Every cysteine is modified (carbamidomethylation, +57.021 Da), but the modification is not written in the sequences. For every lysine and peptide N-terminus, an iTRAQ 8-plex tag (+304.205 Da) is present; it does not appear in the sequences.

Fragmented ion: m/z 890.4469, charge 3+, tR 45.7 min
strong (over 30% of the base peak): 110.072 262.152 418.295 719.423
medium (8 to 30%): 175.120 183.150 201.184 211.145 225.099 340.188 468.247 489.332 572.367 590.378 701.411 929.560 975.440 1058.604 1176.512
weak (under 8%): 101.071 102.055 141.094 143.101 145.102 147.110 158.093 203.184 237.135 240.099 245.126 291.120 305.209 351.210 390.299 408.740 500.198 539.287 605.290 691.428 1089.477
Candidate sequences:
* LATEPLEQAVHSNPSGEEVDSR (confidence 99%)
PTMs: only the fixed ones; Chemical formula: C105[13C]7H181N32[15N]O42; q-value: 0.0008
Matched peaks: 262.152 -> y(2); 719.423 -> b(4); 110.072 -> H immonium; 418.295 -> b(1); 975.440 -> y(9); 489.332 -> b(2); 340.188 -> internal-EPL; 183.150 -> internal-PL-28; 211.145 -> internal-PL; 175.120 -> y(1); 468.247 -> internal-PLEQ; 1176.512 -> y(11); 572.367 -> b(3)-18; 590.378 -> b(3); 929.560 -> b(6); 1058.604 -> b(7); 701.411 -> b(4)-18; 225.099 -> internal-HS; 245.126 -> y(2)-17; 605.290 -> y(5); 102.055 -> E immonium; 390.299 -> a(1); 305.209 -> whole tag; 158.093 -> y(1)-17; 500.198 -> internal-PSGEE; 101.071 -> Q immonium; 237.135 -> internal-VH; 691.428 -> a(4); 1089.477 -> y(10); 539.287 -> internal-PLEQA

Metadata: Sample origin: Rattus rattus. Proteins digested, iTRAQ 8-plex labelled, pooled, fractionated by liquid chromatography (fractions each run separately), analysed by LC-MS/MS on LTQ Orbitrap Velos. Experimental condition: material: INS-1E insulinoma cells; strain: INS-1E. Digestion protease: trypsin. Acquisition details: instrument LTQ Orbitrap Velos, fragmentation HCD.